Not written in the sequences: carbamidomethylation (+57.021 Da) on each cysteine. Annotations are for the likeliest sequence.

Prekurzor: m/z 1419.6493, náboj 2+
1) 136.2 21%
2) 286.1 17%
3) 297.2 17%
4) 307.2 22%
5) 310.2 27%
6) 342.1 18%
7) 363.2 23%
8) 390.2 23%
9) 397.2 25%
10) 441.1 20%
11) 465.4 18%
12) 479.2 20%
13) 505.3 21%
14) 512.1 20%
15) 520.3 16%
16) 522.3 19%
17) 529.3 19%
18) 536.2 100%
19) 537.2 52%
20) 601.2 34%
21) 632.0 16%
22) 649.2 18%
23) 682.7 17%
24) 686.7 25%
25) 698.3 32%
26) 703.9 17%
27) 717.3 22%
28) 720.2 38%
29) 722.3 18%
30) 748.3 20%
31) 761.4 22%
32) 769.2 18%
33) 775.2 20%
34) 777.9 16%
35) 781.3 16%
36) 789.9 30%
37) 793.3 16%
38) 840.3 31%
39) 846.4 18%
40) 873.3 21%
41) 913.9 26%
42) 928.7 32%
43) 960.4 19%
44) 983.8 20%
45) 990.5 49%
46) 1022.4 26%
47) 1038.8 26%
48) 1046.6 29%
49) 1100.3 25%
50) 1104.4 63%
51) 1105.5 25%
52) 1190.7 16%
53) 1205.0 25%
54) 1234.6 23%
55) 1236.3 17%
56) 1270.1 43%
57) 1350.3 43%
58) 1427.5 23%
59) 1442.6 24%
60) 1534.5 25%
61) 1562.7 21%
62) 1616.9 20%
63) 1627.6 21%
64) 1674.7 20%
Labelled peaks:
479.2 y4
536.2 y5 +G
649.2 y6 +I
720.2 y7 +A
1104.4 y11
761.4 y15++
601.2 b6
310.2 b3-H2O
1105.5 y11 iso1
Candidates:
1. DVIADSIETVCNGQTMDGVLAIGGCDK (prob. 90%)
Modifications: only the fixed ones
Monoisotopic mass: 2837.2881 Da
Precursor error: -1.4 ppm
Explained intensity: 21%
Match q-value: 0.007
Protein's organism: Trichodesmium erythraeum

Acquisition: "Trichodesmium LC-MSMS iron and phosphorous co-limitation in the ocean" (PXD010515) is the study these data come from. The sample was obtained from Trichodesmium erythraeum IMS101. Sample conditions: strain: IMS101. Proteolytic enzyme: trypsin. Instrument = Orbitrap Fusion. Fragment masses are of low resolution, good to about 0.5 m/z.